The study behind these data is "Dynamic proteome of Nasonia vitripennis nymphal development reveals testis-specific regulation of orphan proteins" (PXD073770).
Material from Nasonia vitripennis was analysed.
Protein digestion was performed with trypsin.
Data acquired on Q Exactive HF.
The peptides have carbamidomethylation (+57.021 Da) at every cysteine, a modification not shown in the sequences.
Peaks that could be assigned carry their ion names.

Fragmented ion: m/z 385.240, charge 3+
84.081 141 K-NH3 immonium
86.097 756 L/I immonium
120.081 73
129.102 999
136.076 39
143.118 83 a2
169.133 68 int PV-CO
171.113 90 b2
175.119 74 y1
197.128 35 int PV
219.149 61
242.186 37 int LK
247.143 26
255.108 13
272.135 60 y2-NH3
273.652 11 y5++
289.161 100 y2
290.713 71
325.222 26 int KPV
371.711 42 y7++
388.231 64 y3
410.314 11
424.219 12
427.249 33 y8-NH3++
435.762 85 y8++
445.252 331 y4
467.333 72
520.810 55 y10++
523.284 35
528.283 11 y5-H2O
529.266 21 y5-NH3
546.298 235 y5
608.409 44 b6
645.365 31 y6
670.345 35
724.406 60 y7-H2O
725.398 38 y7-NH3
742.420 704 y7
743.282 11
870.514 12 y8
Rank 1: LGLKPVTGVNR
Conf.: 0.99
Could also be: -
Elemental formula: C51H92N16O14
Theoretical neutral mass: 1152.6979 Da
Bonds covered: 10 of 10
Precursor neutral mass: 1152.698 Da